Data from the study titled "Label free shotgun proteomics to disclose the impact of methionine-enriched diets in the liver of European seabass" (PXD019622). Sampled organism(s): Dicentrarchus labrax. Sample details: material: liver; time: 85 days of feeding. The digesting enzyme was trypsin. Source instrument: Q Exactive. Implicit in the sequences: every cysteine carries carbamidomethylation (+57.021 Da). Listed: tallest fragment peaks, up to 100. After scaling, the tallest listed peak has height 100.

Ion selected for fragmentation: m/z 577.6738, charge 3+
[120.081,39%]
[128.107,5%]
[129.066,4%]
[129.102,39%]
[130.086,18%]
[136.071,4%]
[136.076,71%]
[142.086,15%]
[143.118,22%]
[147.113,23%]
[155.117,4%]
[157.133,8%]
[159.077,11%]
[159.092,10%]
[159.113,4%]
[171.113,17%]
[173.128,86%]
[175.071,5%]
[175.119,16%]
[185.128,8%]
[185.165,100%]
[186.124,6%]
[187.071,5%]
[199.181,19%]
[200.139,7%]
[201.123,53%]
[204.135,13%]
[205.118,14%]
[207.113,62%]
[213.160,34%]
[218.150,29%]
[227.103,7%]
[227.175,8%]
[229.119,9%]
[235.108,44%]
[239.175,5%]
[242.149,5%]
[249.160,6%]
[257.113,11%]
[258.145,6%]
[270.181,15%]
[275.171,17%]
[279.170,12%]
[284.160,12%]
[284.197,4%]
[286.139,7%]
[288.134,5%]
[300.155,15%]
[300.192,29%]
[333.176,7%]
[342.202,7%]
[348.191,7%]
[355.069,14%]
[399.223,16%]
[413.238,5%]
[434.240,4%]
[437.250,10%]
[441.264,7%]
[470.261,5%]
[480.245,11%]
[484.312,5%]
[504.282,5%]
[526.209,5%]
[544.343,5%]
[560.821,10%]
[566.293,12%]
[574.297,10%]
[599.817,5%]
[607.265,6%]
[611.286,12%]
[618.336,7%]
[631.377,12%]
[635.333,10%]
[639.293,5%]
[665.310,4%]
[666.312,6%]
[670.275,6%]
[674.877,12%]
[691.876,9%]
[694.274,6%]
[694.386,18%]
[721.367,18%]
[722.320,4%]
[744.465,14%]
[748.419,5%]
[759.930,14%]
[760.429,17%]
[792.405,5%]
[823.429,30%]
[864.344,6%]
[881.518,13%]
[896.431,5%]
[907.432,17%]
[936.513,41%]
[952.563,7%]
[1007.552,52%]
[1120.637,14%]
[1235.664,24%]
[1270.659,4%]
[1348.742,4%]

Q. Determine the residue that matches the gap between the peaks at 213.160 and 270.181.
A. The two peaks differ by 57.021; this matches glycine (G), residue mass 57.021.

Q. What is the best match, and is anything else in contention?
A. LVGLLDLALEKEYVR (99%)

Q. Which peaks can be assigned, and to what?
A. {"immonium Y": 136.08, "y1+": 175.12, "a2+": 185.17, "b2+": 213.16, "b3+": 270.18, "internal-GLL": 284.20, "internal-DLA": 300.16, "internal-LLD": 342.20, "internal-GLLD": 399.22, "internal-LDLA": 413.24, "y3+": 437.25, "y8++": 504.28, "y9++": 560.82, "y4+": 566.29, "y10++": 618.34, "y11++": 674.88, "y5+": 694.39, "y13++": 759.93, "y13++ 13C": 760.43, "y6+": 823.43, "y7+": 936.51, "y8+": 1007.55, "y9+": 1120.64, "y10+": 1235.66, "y11+": 1348.74}
Apparently also in the isolation window: AYLLADMAHISGLVAGK/3 at m/z 577.32, with y1+ 147.11, y2+ 204.14, b2+ 235.11, y3+ 275.17, b3+ 348.19, y6+ 544.34, y7+ 631.38, y8+ 744.47, y9+ 881.52, y10+ 952.56